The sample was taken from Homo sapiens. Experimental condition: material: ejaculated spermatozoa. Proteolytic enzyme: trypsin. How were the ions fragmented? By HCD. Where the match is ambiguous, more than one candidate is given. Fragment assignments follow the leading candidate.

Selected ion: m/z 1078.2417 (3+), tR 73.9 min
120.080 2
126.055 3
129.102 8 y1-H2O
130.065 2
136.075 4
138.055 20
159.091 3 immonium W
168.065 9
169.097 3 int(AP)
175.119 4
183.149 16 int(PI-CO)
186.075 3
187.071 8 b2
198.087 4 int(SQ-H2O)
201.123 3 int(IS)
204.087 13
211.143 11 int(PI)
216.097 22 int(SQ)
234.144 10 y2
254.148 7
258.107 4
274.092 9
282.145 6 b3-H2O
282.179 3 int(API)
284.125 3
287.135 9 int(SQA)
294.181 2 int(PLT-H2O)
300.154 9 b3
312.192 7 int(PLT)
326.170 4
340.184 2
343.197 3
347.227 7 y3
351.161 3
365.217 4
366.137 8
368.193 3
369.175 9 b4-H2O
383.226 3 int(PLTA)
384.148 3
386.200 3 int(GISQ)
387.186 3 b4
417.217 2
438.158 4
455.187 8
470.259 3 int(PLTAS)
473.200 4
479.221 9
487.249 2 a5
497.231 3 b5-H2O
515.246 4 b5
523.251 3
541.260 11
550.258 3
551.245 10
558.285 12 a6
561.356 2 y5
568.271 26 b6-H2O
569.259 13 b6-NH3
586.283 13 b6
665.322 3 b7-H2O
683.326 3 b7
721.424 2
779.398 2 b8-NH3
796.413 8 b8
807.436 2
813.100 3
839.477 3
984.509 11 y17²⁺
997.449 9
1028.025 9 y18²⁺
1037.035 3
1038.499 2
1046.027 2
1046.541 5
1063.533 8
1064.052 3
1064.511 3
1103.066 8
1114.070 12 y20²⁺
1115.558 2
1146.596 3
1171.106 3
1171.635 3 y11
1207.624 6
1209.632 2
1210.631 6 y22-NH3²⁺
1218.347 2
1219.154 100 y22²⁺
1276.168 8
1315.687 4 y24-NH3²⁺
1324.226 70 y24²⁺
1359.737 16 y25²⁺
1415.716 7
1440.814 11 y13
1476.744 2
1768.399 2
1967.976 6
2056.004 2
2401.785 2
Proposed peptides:
1. EGISQAPIPLTASPWEDLRPSPLSETLISK - 0.99
Mods: none | Elemental formula: C145H234N36O47 | Monoisotopic mass: 3231.7027 Da | Error: +0.2 ppm | Share of listed intensity explained: 64% | Protein match: Golgi-associated RAB2 interactor protein 5B (GARIN5B, Q8N5Q1) | Precursor neutral mass: 3231.703 Da | Stretches of unproven order: E1-G2, P9-L10, T11-A12, P14-D17, L18-R19, P20-E25, T26-L27, S29-K30